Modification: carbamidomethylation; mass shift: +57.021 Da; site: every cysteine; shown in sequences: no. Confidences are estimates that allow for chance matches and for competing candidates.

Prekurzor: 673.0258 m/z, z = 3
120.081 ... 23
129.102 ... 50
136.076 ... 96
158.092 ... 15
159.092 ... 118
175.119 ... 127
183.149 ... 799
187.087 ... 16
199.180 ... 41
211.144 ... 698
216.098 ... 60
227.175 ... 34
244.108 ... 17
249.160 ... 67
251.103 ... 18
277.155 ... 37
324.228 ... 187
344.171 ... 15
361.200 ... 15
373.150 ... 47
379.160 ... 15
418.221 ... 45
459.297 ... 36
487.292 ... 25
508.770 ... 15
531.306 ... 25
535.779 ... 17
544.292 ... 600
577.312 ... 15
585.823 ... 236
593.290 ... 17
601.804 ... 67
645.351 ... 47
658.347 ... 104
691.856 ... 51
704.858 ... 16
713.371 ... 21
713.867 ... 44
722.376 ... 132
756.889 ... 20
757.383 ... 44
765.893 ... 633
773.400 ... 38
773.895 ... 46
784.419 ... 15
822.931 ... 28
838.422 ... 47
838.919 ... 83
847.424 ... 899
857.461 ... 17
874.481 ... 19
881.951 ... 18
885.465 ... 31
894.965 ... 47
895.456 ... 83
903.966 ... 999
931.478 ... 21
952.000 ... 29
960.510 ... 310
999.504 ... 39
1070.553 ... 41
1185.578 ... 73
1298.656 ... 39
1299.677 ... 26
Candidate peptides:
1. PLLYSQLDANTRNIGWR 99%
Modified residues: none | Elemental formula: C90H141N27O26 | Theoretical neutral mass: 2016.0541 Da | Error: +0.7 ppm | Share of listed intensity explained: 91% | Bond coverage: 14 of 16 | Measured neutral mass: 2016.056 Da
Ion assignments: 136.076: Imm-Y | 158.092: y1-NH3 | 159.092: Imm-W | 175.119: y1 | 183.149: a2 | 199.180: internal LL-CO | 211.144: b2 | 216.098: internal SQ | 227.175: internal LL | 244.108: internal GW | 249.160: internal LY-CO | 251.103: internal YS | 277.155: internal LY | 324.228: b3 | 344.171: y2-NH3 | 361.200: y2 | 379.160: internal YSQ | 418.221: y3 | 459.297: a4 | 487.292: b4 | 508.770: y8++ | 531.306: y4 | 535.779: y9-NH3++ | 544.292: y9++ | 593.290: y10-NH3++ | 601.804: y10++ | 645.351: y5 | 658.347: y11++ | 713.371: y12-H2O++ | 713.867: y12-NH3++ | 722.376: y12++ | 756.889: y13-H2O++ | 757.383: y13-NH3++ | 765.893: y13++ | 784.419: y6-NH3 | 838.422: y14-H2O++ | 838.919: y14-NH3++ | 847.424: y14++ | 885.465: y7-NH3 | 894.965: y15-H2O++ | 895.456: y15-NH3++ | 903.966: y15++ | 952.000: y16-NH3++ | 960.510: y16++ | 999.504: y8-NH3 | 1070.553: y9-NH3 | 1185.578: y10-NH3 | 1298.656: y11-NH3

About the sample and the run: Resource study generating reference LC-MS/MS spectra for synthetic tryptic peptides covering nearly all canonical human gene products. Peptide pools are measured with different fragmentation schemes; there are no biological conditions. The method of fragmentation was HCD. Origin: chemical peptide synthesis.